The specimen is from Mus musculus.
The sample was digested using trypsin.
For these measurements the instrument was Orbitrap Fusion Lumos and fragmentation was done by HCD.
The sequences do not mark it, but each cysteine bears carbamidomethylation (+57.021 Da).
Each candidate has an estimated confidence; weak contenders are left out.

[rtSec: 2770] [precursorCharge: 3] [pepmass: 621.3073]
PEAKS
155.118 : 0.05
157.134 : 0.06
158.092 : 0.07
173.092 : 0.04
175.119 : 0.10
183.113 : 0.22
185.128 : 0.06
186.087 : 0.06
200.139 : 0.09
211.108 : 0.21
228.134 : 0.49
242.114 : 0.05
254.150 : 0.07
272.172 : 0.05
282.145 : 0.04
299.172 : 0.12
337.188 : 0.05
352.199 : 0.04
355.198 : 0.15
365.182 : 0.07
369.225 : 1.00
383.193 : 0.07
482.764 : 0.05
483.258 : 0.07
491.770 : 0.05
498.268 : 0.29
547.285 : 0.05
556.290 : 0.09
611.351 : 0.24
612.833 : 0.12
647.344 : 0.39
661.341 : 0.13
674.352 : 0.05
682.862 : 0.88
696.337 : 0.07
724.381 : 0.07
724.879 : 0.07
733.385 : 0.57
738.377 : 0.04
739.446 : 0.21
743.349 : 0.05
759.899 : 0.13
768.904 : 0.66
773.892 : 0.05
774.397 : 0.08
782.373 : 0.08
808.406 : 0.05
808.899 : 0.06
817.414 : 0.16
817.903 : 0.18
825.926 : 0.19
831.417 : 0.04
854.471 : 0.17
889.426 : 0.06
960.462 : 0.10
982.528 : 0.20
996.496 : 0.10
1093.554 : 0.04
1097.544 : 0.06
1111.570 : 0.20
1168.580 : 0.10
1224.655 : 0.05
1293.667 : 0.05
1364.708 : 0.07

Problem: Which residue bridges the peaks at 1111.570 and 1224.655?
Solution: Gap 113.085: leucine or isoleucine (L/I), residue mass 113.084.

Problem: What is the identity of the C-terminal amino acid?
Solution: Arginine, R.

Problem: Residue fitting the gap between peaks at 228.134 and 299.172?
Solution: It works out to 71.038, which fits alanine (A) (residue mass 71.037).

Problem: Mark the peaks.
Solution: 158.092 y1-NH3, 173.092 int AT, 175.119 y1, 186.087 int NA, 200.139 a2, 211.108 b2-NH3, 228.134 b2, 272.172 y2, 282.145 b3-NH3, 299.172 b3, 352.199 y3-NH3, 369.225 y3, 383.193 b4-NH3, 482.764 y8-H2O 2+, 483.258 y8-NH3 2+, 491.770 y8 2+, 498.268 y4, 547.285 y9-H2O 2+, 556.290 y9 2+, 611.351 y5, 612.833 y10 2+, 647.344 y11-H3PO4 2+, 682.862 y12-H3PO4 2+, 696.337 y11 2+, 733.385 y13-H3PO4 2+, 739.446 y6, 768.904 y14-H3PO4 2+, 782.373 y13 2+, 825.926 y15-H3PO4 2+, 854.471 y7, 982.528 y8, 1093.554 y9-H2O, 1111.570 y9, 1224.655 y10, 1364.708 y12-H3PO4

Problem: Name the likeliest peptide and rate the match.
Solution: LNATAS[+79.9663]LEQDKIEPPR
Match probability: 99%

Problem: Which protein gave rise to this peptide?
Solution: Wolframin (Wfs1, P56695), residues 27 to 42.

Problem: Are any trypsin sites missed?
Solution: Count: 1. Location: after K11.